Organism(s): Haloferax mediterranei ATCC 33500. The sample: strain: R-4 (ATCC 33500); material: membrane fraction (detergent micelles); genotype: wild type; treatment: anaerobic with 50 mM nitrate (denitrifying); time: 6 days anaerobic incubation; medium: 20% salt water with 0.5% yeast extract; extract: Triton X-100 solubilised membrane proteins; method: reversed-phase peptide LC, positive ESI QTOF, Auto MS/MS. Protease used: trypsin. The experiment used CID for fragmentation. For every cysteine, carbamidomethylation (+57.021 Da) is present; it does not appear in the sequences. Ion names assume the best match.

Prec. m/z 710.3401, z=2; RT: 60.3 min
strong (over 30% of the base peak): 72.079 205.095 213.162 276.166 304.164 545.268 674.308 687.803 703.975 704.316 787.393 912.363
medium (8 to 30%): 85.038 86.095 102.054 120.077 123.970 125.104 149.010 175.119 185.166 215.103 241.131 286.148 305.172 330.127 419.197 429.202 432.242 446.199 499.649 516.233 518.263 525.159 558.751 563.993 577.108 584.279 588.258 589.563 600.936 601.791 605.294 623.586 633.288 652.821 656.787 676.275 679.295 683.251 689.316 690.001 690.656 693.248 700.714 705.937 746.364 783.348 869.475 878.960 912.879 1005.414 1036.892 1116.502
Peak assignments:
- 175.119: y1 +R
- 276.166: y2 +T
- 545.268: y5 +PGD
- 674.308: y6 +E
- 787.393: y7 +I
- 1116.502: y10 +DDV
- 205.095: b2 +GF
- 304.164: b3 +V
- 419.197: b4 +D
- 633.288: b6 +DV
- 746.364: b7 +I
- 605.294: a6
- 215.103: internal-VD
- 330.127: internal-VDD
- 72.079: V immonium
- 86.095: L/I immonium
- 102.054: E immonium
Candidate: GFVDDVIEPGDTR
Est. probability: 99%
PTMs: none
Elemental formula: C61H94N16O23
Precursor error: -1.5 ppm
Bonds covered: 8 of 12
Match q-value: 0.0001
Observed mass: 1418.666 Da
Order not shown by the fragments: G1-F2, D5-V6, P9-D11